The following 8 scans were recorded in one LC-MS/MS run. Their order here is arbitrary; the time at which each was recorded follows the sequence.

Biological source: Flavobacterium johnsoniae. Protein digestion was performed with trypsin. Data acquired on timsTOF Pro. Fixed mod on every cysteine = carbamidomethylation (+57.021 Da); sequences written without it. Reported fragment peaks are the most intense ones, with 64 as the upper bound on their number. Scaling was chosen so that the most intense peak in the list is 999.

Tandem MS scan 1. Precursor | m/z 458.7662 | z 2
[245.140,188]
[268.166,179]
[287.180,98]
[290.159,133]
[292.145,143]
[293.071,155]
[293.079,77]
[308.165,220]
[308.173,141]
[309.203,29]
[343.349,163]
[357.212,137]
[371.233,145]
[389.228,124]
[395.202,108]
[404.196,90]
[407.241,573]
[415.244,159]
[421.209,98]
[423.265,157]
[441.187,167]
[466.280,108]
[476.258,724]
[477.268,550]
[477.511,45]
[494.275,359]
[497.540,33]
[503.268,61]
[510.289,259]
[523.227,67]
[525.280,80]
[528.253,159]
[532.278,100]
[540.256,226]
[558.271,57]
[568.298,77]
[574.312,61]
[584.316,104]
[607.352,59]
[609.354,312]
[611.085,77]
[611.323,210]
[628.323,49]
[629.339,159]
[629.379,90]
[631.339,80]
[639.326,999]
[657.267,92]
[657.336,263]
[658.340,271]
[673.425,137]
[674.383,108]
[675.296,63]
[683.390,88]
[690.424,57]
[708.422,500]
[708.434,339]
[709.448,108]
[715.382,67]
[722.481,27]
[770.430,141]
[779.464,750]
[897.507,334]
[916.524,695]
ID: HAVVSYLK [0.99]
Ions assigned:
y3 423.265
y4 510.289
y5 609.354
y6 708.434
y7 779.464
b3 308.173
b4 407.241
b5 494.275
b6 657.336
b7 770.430
y6-H2O 690.424
b3-H2O 290.159
b4-H2O 389.228
b5-H2O 476.258
b6-H2O 639.326
a5 466.280
a6 629.339
precursor 916.524
internal AVVS 357.212
tR = 21.7 min

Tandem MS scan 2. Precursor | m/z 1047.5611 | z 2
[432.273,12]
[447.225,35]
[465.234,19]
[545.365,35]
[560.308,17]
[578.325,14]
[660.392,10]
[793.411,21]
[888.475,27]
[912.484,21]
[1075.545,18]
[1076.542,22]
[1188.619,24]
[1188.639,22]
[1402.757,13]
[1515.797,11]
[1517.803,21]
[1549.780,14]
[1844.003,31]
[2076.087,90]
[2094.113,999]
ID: SYLTLNTIIYDHDLSVVK [0.99]
Ions assigned:
y5 545.365
y6 660.392
y8 912.484
y9 1075.545
y10 1188.619
y12 1402.757
y16 1844.003
b4 465.234
b5 578.325
b7 793.411
b13 1549.780
b4-H2O 447.225
b5-H2O 560.308
b8-H2O 888.475
precursor 2094.113
y9 iso1 1076.542
tR = 75.5 min

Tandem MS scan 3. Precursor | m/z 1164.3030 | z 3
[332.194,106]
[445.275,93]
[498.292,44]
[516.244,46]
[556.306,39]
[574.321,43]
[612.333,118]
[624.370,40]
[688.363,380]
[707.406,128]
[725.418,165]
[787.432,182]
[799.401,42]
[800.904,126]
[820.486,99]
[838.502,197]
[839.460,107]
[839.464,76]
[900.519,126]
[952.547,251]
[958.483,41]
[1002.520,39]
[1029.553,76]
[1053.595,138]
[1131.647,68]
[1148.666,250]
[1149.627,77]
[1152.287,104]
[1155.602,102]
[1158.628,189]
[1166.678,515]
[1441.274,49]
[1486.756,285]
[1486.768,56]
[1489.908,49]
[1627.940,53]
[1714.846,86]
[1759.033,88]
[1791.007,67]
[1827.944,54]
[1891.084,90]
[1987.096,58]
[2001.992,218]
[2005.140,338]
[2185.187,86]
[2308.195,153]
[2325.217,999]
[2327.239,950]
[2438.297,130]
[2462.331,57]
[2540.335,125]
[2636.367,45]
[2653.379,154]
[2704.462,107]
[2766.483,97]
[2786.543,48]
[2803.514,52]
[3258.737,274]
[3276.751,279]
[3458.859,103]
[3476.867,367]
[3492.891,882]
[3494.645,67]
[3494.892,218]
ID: TLPSNVLINTIPLISSLNNPTMQEIVNELNAK [0.98]
Ions assigned:
y3 332.194
y4 445.275
y5 574.321
y6 688.363
y7 787.432
y8 900.519
y9 1029.553
y13 1486.756
y14^2 800.904
y15 1714.846
y16 1827.944
y18 2001.992
y21 2325.217
y22 2438.297
y24 2653.379
y25 2766.483
y30 3276.751
b6 612.333
b7 725.418
b8 838.502
b9 952.547
b10 1053.595
b11 1166.678
b14 1489.908
b18 1891.084
b19 2005.140
b23 2462.331
b25 2704.462
b26 2803.514
y5-H2O 556.306
y21-NH3 2308.195
y24-NH3 2636.367
y30-H2O 3258.737
b7-H2O 707.406
b8-H2O 820.486
b11-H2O 1148.666
b17-H2O 1759.033
precursor-NH3^3 1158.628
internal PLISS 498.292
internal PSNVLI 624.370
tR = 85.4 min

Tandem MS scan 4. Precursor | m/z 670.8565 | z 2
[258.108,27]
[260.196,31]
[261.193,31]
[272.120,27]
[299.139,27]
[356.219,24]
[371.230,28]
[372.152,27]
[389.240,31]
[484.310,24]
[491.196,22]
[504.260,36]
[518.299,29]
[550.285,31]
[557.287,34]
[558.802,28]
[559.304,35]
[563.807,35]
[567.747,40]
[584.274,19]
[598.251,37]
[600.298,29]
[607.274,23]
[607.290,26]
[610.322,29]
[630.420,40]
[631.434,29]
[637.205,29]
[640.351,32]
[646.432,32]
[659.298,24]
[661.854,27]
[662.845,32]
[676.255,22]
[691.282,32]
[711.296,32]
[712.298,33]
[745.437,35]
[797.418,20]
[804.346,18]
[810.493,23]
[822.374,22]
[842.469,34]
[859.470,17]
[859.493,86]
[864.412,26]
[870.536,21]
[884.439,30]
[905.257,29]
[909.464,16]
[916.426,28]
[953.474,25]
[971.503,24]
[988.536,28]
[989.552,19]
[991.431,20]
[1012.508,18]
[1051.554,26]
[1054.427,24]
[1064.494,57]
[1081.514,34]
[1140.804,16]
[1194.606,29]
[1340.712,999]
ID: (pyro)-QIQENDKLELK [0.99]
Ions assigned:
y2 260.196
y3 389.240
y5 630.420
y6 745.437
y7 859.493
y8 988.536
y9^2 558.802
b6 711.296
b9 1081.514
b10 1194.606
y3-H2O 371.230
y4-H2O 484.310
y7-NH3 842.469
y8-NH3 971.503
y9-NH3^2 550.285
b7-NH3 822.374
b9-NH3 1064.494
precursor-H2O^2 661.854
precursor 1340.712
internal LEL 356.219
internal QEN 372.152
y9^2 iso1 559.304
tR = 45.4 min

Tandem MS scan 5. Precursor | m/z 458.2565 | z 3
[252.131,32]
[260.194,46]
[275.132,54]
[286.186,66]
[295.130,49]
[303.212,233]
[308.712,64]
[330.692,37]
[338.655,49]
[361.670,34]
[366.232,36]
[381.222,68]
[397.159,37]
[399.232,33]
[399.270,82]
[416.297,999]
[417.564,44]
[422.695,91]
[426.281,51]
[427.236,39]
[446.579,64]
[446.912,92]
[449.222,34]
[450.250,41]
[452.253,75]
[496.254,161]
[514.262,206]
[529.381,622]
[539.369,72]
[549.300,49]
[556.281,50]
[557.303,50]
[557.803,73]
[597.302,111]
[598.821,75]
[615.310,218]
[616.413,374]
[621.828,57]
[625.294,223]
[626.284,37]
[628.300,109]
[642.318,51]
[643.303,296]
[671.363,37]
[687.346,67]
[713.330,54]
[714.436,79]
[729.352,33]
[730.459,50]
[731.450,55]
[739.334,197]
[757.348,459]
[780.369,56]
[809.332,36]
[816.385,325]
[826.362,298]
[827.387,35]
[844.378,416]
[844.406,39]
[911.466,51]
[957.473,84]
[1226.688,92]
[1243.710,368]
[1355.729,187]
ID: ELRDENSLLKR [0.99]
Ions assigned:
y2 303.212
y3 416.297
y4 529.381
y5 616.413
y5^2 308.712
y6 730.459
y10 1243.710
b3 399.232
b4 514.262
b5 643.303
b6 757.348
b7 844.378
b7^2 422.695
y2-NH3 286.186
y3-NH3 399.270
y9-NH3^2 557.303
y10-NH3 1226.688
b3-H2O 381.222
b4-H2O 496.254
b5-H2O 625.294
b5-NH3 626.284
b6-H2O 739.334
b7-H2O 826.362
a5 615.310
a6 729.352
a7 816.385
precursor-H2O^3 452.253
tR = 22.3 min

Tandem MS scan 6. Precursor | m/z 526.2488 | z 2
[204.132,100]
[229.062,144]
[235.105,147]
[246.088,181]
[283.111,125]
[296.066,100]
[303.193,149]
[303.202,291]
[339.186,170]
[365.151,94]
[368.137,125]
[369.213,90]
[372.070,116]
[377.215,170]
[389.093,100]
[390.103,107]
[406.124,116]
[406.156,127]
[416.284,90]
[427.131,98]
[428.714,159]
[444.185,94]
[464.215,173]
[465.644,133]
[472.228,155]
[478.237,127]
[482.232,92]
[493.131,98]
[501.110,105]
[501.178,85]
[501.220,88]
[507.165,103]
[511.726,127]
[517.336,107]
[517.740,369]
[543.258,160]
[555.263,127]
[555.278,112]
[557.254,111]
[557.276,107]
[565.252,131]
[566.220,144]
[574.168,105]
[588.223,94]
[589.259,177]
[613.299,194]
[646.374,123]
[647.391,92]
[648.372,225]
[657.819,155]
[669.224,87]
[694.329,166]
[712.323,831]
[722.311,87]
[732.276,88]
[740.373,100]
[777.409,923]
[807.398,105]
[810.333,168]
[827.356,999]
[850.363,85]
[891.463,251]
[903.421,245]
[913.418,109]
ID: CNMETIVGK [0.99]
Ions assigned:
y2 204.132
y3 303.202
y4 416.284
y5 517.336
y6 646.374
y7 777.409
y8 891.463
b3 406.124
b3-NH3 389.093
b6-NH3 732.276
precursor-NH3^2 517.740
tR = 30.0 min

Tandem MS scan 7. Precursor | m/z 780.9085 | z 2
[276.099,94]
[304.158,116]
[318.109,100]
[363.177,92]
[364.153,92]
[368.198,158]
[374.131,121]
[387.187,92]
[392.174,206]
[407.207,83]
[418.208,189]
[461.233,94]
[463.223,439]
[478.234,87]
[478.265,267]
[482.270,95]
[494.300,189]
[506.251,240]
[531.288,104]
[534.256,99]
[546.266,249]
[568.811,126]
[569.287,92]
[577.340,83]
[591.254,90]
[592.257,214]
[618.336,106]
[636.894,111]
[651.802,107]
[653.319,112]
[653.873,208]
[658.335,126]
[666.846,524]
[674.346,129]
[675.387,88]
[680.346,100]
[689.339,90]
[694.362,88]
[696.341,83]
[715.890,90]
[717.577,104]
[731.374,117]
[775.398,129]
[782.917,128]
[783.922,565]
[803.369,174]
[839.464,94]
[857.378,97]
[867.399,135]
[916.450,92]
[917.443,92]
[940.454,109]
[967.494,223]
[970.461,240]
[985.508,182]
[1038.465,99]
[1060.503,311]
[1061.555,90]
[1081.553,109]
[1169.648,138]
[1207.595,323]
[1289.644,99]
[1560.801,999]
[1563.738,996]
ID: VEYAIEQHPSFLK [0.99]
Ions assigned:
y4 494.300
y8 985.508
y10 1169.648
y11^2 666.846
y12^2 731.374
b3 392.174
b4 463.223
b8 970.461
b9^2 534.256
y8-H2O 967.494
y9-NH3 1081.553
y11-NH3^2 658.335
precursor 1560.801
internal QHP 363.177
internal EYA 364.153
tR = 53.9 min

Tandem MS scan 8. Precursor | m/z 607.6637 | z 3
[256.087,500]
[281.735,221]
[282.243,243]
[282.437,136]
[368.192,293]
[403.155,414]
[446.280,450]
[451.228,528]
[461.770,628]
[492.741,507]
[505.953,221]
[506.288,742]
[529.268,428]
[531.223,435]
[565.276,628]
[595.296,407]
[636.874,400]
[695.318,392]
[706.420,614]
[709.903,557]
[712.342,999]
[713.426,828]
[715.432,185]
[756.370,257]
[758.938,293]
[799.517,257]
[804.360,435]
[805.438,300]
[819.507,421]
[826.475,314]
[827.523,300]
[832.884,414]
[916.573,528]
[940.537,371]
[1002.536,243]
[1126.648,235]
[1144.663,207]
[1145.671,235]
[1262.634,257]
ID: EYQQKPMPLFLLWK [0.99]
Ions assigned:
y3 446.280
y5 706.420
y6 819.507
y7 916.573
y9 1144.663
y10^2 636.874
b10 1262.634
b3-H2O 403.155
b4-H2O 531.223
b6-H2O 756.370
b8-H2O^2 492.741
y9 iso1 1145.671
tR = 78.2 min